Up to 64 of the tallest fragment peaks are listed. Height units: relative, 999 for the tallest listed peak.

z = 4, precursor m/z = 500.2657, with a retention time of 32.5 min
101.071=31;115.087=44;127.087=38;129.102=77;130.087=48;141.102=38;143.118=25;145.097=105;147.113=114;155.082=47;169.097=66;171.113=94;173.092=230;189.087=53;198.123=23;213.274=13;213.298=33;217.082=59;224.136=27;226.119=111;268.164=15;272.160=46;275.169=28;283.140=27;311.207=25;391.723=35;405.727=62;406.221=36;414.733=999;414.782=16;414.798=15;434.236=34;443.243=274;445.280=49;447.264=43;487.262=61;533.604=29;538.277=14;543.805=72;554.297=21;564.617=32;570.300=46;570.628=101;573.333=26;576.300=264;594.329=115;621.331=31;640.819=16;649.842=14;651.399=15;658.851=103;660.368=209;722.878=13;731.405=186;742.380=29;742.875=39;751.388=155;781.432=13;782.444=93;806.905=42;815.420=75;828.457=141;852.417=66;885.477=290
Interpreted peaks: [(147.113, "y1"), (447.264, "y4"), (224.136, "y4++"), (487.262, "y9++"), (543.805, "y10++"), (594.329, "y11++"), (658.851, "y12++"), (722.878, "y13++"), (751.388, "y14++"), (815.420, "y15++"), (576.300, "y16+++"), (173.092, "b2"), (272.160, "b3"), (554.297, "b6"), (129.102, "y1-H2O"), (130.087, "y1-NH3"), (649.842, "y12-H2O++"), (742.380, "y14-H2O++"), (742.875, "y14-NH3++"), (806.905, "y15-NH3++"), (155.082, "b2-H2O"), (145.097, "a2"), (268.164, "internal AVP"), (283.140, "internal PQG"), (101.071, "imm(Q)")]
Ranked matches:
1. TAVPQGQETLSRAPDGRSK | high, 99%
Calculated monoisotopic mass: 1997.0290 Da
Backbone bonds with an ion: 11 of 18
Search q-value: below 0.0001
Source protein: Ankyrin-2 (Ank2, Q8C8R3)
Precursor neutral mass: 1997.034 Da
Stretches of unproven order: T1-A2, S11-D15, G16-S18

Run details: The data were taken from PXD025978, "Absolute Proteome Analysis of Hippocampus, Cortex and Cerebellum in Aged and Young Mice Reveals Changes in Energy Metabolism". Derived from Mus musculus. Experimental condition: strain: C57BL/10J; extract: SDS lysate, MED FASP LysC and trypsin digest. The digesting enzyme was trypsin. Data were collected with HCD fragmentation on Q Exactive HF.